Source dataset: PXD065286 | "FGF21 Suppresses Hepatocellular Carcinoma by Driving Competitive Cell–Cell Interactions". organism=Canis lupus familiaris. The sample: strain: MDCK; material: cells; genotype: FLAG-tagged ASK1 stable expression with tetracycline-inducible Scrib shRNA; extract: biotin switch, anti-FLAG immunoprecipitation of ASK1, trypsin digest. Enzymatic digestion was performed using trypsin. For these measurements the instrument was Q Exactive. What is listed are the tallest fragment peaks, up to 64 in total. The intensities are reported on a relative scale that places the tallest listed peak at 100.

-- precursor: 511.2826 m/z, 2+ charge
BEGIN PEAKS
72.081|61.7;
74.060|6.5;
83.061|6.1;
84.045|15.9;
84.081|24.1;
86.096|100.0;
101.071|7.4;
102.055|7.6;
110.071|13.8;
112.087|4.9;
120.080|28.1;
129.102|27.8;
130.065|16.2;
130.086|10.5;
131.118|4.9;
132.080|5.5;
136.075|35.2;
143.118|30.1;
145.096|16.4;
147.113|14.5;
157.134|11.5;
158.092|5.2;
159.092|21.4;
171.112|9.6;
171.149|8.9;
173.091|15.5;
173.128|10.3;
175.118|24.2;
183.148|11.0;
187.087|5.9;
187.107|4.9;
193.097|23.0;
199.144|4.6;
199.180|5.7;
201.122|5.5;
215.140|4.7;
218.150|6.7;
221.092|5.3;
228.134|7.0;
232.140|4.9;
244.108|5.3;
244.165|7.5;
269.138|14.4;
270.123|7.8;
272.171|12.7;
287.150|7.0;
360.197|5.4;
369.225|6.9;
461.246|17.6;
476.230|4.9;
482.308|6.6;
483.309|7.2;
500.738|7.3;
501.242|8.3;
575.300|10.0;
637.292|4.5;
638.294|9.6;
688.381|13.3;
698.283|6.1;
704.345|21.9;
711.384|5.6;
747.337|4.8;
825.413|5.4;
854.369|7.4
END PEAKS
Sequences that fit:
1. GYILVEEAK: 99%
Share of listed intensity explained: 44% | Backbone bonds with an ion: 6 of 8 | Taxon: Canis lupus | Measured neutral mass: 1020.551 Da | Residues the ladder does not order: G1-Y2
Fragment assignments:
y1+: 147.113
y2+: 218.150
y4+: 476.230
y5+: 575.300
y6+: 688.381
b2+: 221.092
y1-H2O+: 129.102
y1-NH3+: 130.086
y2-NH3+: 201.122
a2+: 193.097
V immonium: 72.081
E-H2O immonium: 84.045
K-NH3 immonium: 84.081
L/I immonium: 86.096
E immonium: 102.055
Y immonium: 136.075